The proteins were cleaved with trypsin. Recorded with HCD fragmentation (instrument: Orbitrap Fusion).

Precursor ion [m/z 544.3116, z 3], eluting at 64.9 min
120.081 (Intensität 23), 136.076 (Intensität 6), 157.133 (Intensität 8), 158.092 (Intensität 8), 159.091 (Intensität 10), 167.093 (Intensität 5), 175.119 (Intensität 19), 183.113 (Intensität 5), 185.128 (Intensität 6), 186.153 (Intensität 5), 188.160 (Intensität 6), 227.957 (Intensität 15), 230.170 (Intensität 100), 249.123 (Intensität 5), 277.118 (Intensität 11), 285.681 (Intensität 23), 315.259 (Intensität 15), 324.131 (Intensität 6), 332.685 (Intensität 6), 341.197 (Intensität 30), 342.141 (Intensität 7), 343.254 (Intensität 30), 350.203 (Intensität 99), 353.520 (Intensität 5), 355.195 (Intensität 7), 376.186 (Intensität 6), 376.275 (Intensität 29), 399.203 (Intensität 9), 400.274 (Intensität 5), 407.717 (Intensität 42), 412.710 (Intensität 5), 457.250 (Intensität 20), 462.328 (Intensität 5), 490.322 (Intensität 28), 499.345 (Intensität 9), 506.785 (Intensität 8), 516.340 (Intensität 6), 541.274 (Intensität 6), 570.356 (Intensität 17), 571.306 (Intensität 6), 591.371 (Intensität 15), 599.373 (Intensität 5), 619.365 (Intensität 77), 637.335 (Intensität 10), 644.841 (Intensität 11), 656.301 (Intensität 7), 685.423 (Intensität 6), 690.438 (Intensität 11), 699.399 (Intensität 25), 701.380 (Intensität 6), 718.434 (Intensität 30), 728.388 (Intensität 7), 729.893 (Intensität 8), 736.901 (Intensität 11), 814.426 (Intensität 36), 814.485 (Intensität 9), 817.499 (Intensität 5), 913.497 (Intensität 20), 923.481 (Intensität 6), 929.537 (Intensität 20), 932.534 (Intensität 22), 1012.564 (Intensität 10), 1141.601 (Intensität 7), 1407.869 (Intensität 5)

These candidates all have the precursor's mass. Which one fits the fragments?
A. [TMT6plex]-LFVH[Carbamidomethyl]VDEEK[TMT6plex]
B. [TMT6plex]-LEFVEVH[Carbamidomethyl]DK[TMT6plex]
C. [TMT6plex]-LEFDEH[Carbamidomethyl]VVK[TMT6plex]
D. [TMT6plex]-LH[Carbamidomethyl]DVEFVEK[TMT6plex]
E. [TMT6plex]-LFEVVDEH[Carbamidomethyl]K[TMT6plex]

Answer: E, [TMT6plex]-LFEVVDEH[Carbamidomethyl]K[TMT6plex]. Looking at matched b and y ions, we get 6 for A, 9 for B, 6 for C, 3 for D and 20 for E.

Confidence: strong, 90%
Ions assigned: {"120.081": "Imm-F", "230.170": "whole tag", "249.123": "int(FE-CO)", "277.118": "int(FE)", "285.681": "y2++", "315.259": "a1+", "324.131": "int(EH[Carbamidomethyl])", "341.197": "y3-H2O++", "343.254": "b1+", "350.203": "y3++", "376.186": "int(FEV)", "376.275": "y1+", "399.203": "y4-NH3++", "407.717": "y4++", "457.250": "y5++", "462.328": "a2+", "490.322": "b2+", "506.785": "y6++", "570.356": "y2+", "571.306": "y7++", "591.371": "a3+", "619.365": "b3+", "644.841": "y8++", "690.438": "a4+", "699.399": "y3+", "718.434": "b4+", "814.426": "y4+", "817.499": "b5+", "913.497": "y5+", "932.534": "b6+", "1012.564": "y6+", "1141.601": "y7+"}